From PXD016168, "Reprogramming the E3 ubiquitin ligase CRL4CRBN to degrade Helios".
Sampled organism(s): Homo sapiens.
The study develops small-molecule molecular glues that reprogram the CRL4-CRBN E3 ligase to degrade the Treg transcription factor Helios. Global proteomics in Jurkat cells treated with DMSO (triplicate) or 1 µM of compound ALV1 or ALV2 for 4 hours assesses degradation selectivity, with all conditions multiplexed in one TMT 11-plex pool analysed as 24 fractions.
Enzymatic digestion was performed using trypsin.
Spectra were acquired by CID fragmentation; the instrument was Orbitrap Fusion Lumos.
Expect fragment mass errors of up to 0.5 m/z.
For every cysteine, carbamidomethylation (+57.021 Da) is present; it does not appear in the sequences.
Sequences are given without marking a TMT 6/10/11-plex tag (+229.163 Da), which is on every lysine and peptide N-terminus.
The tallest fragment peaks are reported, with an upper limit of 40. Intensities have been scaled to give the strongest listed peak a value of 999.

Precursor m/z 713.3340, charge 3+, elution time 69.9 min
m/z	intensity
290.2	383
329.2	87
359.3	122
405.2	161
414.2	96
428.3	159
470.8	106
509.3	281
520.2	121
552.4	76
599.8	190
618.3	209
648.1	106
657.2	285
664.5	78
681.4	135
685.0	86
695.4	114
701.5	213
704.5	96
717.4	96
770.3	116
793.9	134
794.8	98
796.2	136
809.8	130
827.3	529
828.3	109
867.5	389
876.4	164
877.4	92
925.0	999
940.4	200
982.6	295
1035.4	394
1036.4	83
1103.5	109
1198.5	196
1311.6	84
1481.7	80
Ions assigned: y2 290.2 | y3 405.2 | y4 520.2 | y5 657.2 | y6 770.3 | y7 827.3 | y7^2 414.2 | y8 940.4 | y8^2 470.8 | y9 1103.5 | y9^2 552.4 | b1 329.2 | b3 618.3 | b4 717.4 | b4^2 359.3 | b7 1035.4 | b8 1198.5 | b8^2 599.8 | b9 1311.6 | b10^2 685.0 | b11 1481.7 | b12^2 809.8 | b13^2 867.5 | b14^2 925.0 | b15^2 982.6 | y7 13C 828.3 | b7 13C 1036.4
Best hit: VCEVCSAYLGLHDN[+0.9840]DR
Conf.: 99%
Alternatives: nothing close
Formula: C86[13C]4H141N24[15N]O31S2
Precursor error: +1.4 ppm
Explained intensity: 76%
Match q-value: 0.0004
Neutral mass: 2136.980 Da
Order not fixed by the main ion series: C2-E3, C5-A7